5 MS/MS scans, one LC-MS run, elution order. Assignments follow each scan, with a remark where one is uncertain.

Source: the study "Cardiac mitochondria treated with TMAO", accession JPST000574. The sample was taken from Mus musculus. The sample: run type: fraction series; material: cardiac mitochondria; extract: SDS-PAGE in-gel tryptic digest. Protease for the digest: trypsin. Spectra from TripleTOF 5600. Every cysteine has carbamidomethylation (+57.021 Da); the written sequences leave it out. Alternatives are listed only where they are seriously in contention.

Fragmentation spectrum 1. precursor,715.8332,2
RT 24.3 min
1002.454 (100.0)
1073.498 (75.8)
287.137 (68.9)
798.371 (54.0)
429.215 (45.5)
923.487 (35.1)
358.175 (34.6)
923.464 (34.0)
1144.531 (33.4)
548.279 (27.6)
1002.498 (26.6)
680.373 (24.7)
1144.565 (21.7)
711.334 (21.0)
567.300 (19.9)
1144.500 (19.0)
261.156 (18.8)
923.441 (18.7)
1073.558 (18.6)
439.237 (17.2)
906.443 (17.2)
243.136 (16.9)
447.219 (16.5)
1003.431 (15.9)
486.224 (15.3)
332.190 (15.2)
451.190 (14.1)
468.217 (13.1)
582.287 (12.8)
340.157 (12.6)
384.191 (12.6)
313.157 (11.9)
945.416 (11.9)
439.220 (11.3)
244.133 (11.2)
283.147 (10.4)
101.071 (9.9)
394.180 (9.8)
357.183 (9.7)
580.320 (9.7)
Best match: TGQAAGFSYTDANK
How sure: 99%
Precursor neutral mass: 1429.652 Da
Order not shown by the fragments: T1-Q3, N13-K14
Explained peaks:
| m/z | ion |
|---|---|
| 101.071 | imm. Q |
| 244.133 | y2-NH3 |
| 261.156 | y2 |
| 287.137 | b3 |
| 332.190 | y3 |
| 340.157 | b4-H2O |
| 358.175 | b4 |
| 429.215 | b5 |
| 447.219 | y4 |
| 451.190 | internal-YTDA |
| 468.217 | b6-H2O |
| 486.224 | b6 |
| 548.279 | y5 |
| 711.334 | y6 |
| 798.371 | y7 |
| 945.416 | y8 |
| 1002.454 | y9 |
| 1073.498 | y10 |
| 1144.531 | y11 |

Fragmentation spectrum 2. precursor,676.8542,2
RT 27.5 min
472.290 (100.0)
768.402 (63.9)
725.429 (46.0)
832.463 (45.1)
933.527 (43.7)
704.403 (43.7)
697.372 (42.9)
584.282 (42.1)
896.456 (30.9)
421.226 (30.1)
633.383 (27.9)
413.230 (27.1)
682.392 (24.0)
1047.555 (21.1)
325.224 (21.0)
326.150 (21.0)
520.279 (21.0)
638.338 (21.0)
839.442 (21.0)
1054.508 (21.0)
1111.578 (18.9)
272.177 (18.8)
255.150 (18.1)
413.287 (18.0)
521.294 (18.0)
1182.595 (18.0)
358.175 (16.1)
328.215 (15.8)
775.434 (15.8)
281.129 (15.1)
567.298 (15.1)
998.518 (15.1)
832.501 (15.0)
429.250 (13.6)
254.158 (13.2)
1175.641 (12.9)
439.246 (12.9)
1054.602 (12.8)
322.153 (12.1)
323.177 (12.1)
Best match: unknown
Precursor neutral mass: 1351.694 Da

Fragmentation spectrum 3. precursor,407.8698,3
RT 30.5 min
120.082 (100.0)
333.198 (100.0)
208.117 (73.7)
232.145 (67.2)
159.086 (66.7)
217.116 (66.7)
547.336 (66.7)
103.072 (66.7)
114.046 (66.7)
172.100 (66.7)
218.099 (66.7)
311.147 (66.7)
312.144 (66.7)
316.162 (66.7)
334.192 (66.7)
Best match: YFNSYTLTGR
How sure: 90%
Precursor neutral mass: 1220.588 Da
Order not shown by the fragments: Y1-F2, N3-Y5, T6-L7, G9-R10
Explained peaks:
| m/z | ion |
|---|---|
| 120.082 | imm. F |
| 232.145 | y2 |
| 311.147 | b2 |
| 316.162 | y3-NH3 |
| 333.198 | y3 |
| 547.336 | y5 |

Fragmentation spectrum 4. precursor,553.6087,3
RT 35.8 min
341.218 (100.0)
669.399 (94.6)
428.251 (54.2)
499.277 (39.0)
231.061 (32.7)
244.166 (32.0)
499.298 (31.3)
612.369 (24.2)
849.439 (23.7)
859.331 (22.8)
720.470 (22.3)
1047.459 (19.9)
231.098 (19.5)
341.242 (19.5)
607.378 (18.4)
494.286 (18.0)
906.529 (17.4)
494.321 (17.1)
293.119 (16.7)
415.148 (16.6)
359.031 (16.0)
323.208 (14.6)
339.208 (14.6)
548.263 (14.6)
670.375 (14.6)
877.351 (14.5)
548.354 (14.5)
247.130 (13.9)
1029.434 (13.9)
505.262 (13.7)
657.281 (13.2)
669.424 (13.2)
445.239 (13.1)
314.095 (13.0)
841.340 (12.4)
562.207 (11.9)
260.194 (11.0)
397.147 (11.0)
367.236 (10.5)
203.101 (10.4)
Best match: DDTTELDSLGLASPPK
How sure: 99%
Precursor neutral mass: 1657.804 Da
Order not shown by the fragments: T3-E5, L6-S8, P15-K16
Explained peaks:
| m/z | ion |
|---|---|
| 203.101 | internal-TT |
| 231.061 | b2 |
| 231.098 | internal-TE |
| 244.166 | y2 |
| 314.095 | b3-H2O |
| 323.208 | y3-H2O |
| 341.218 | y3 |
| 415.148 | b4-H2O |
| 428.251 | y4 |
| 499.277 | y5 |
| 562.207 | b5 |
| 612.369 | y6 |
| 657.281 | b6-H2O |
| 669.399 | y7 |
| 859.331 | b8-H2O |
| 877.351 | b8 |
| 1029.434 | b10-H2O |
| 1047.459 | b10 |

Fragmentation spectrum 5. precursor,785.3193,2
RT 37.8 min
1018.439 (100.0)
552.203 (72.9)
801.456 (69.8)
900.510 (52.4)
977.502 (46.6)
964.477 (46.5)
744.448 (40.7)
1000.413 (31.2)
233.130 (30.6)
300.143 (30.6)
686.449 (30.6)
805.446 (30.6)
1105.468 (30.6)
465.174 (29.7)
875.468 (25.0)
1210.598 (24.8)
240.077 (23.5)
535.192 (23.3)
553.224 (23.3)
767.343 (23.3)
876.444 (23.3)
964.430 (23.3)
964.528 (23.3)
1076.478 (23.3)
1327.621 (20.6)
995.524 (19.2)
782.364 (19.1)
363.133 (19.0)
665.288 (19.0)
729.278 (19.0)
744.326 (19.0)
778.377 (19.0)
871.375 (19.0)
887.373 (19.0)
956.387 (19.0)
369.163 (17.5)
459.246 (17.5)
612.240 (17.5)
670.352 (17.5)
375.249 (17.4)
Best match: GYEDSMEFPDHSR
How sure: 90%
Precursor neutral mass: 1568.624 Da
Order not shown by the fragments: G1-D4, E7-R13
Explained peaks:
| m/z | ion |
|---|---|
| 465.174 | b4 |
| 552.203 | b5 |
| 553.224 | y9 2+ |
| 887.373 | y7 |
| 1000.413 | y8-H2O |
| 1018.439 | y8 |
| 1105.468 | y9 |